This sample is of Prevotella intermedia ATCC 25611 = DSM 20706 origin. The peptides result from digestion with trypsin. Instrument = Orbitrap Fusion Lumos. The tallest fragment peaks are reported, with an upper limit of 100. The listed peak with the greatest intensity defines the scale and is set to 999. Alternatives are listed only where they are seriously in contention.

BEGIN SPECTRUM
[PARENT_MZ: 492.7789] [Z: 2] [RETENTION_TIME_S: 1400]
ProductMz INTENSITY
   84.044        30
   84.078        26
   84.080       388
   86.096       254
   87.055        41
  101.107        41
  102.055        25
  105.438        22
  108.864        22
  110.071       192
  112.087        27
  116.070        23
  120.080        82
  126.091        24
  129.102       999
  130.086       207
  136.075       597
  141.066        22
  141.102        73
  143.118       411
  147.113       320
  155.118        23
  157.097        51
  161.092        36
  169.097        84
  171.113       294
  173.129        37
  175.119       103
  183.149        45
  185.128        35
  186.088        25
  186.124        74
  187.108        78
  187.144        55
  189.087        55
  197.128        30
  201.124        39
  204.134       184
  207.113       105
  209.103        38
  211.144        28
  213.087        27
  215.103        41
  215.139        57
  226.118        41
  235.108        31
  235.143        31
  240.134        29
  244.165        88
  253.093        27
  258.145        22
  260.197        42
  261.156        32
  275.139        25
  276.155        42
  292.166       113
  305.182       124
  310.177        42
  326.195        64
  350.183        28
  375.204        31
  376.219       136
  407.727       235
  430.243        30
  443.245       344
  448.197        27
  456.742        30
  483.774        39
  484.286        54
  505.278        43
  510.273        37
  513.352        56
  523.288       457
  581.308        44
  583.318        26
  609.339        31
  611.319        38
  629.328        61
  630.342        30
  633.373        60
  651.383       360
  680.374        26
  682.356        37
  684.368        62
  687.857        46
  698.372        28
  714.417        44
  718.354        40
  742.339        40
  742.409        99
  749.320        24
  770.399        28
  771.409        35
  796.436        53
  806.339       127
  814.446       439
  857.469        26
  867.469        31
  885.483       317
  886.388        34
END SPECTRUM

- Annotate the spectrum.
  147.113: y_1; 204.134: y_2; 305.182: y_3; 376.219: y_4; 523.288: y_5; 651.383: y_6; 326.195: y_6++; 814.446: y_7; 407.727: y_7++; 885.483: y_8; 443.245: y_8++; 171.113: b_2; 609.339: b_5; 680.374: b_6; 129.102: y_1-H2O; 130.086: y_1-NH3; 186.124: y_2-H2O; 187.108: y_2-NH3; 505.278: y_5-H2O; 633.373: y_6-H2O; 796.436: y_7-H2O; 867.469: y_8-H2O; 143.118: a_2; 483.774: precursor-H2O++; 207.113: internal-AY-CO; 235.108: internal-AY; 292.166: internal-YK; 510.273: internal-AYKF; 84.080: immonium K-NH3; 101.107: immonium K; 120.080: immonium F; 136.075: immonium Y

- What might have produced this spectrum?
  - VAYKFATGK, near certain, 99%